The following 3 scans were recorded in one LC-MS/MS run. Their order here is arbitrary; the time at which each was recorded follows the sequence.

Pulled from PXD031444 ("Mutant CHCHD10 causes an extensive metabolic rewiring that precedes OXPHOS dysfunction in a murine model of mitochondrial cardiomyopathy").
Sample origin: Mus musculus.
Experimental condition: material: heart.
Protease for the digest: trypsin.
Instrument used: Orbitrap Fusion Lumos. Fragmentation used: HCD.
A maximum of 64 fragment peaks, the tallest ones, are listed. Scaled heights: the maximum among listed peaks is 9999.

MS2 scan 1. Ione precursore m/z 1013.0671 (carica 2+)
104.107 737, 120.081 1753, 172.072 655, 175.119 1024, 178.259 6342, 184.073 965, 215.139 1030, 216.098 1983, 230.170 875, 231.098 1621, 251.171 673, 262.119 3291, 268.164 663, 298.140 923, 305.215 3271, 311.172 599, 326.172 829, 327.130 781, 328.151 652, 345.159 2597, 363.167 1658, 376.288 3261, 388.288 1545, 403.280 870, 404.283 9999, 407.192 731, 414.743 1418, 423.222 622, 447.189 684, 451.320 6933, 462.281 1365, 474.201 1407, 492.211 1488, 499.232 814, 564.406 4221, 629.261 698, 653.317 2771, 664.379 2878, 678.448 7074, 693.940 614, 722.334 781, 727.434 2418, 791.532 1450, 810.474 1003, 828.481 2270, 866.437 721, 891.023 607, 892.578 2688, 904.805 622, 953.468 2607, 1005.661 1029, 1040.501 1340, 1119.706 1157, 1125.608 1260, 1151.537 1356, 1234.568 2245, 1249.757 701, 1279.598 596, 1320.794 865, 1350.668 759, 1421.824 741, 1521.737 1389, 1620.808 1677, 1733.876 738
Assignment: FNTEITAENLTINLK[TMTpro]
Estimated probability: 0.99
Not ruled out: none
Fragment annotation: 120.081 immonium F, 262.119 b2, 305.215 tag ion, 345.159 b3-H2O, 363.167 b3, 451.320 y1, 474.201 b4-H2O, 492.211 b4, 564.406 y2, 678.448 y3, 791.532 y4, 892.578 y5, 1005.661 y6, 1119.706 y7
Recorded at 79.0 min

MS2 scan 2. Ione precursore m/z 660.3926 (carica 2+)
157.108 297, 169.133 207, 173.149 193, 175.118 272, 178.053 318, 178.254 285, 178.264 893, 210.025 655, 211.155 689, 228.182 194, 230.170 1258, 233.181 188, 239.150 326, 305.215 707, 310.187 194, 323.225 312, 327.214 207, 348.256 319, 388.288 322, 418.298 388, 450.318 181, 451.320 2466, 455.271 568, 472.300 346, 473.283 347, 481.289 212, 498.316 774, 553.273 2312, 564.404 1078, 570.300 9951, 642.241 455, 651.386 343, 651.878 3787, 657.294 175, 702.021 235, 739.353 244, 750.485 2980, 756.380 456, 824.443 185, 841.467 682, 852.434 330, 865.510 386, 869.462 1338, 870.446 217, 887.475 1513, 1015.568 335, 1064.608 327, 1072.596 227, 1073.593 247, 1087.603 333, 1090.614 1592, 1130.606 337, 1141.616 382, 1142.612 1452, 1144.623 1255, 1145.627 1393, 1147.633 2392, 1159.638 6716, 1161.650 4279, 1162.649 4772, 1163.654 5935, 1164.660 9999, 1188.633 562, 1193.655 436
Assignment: RVAQDWLK[TMTpro]
Estimated probability: 0.99
Not ruled out: none
Fragment annotation: 228.182 a2, 239.150 b2-NH3, 305.215 tag ion, 310.187 b3-NH3, 327.214 b3, 451.320 y1, 455.271 b4, 553.273 b5-NH3, 564.404 y2, 570.300 b5, 651.386 prec-H2O²⁺, 651.878 prec-NH3²⁺, 739.353 b6-NH3, 750.485 y3, 756.380 b6, 841.467 a7, 852.434 b7-NH3, 865.510 y4, 869.462 b7, 1064.608 y6
Recorded at 36.7 min

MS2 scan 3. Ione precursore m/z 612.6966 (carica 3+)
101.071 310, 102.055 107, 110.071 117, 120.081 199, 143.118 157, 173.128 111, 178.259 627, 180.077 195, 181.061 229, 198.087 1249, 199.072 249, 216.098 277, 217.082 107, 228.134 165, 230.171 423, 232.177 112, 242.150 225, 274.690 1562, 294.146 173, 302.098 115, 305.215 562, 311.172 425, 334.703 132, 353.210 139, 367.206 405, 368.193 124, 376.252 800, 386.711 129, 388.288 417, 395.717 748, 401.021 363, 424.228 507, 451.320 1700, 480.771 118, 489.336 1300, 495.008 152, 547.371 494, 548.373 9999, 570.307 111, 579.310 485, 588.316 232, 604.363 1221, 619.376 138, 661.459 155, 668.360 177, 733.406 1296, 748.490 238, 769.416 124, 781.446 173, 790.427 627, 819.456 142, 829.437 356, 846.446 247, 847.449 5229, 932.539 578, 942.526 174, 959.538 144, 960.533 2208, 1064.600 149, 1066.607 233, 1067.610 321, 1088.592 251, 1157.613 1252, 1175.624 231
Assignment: [TMTpro]-ALN[Deamidated]EGGLQSIPK[TMTpro]
Estimated probability: 0.99
Not ruled out: none
Fragment annotation: 101.071 immonium Q, 102.055 immonium E, 198.087 internal-QS-H2O, 216.098 internal-QS, 228.134 internal-GGL, 242.150 internal-LQ, 274.690 y2²⁺, 302.098 internal-N[Deamidated]EG, 305.215 tag ion, 376.252 b1, 451.320 y1, 489.336 b2, 548.373 y2, 604.363 b3, 661.459 y3, 733.406 b4, 748.490 y4, 790.427 b5, 819.456 a6, 829.437 b6-H2O, 847.449 b6, 932.539 a7, 942.526 b7-H2O, 960.533 b7, 1088.592 b8, 1157.613 b9-H2O, 1175.624 b9
Recorded at 59.4 min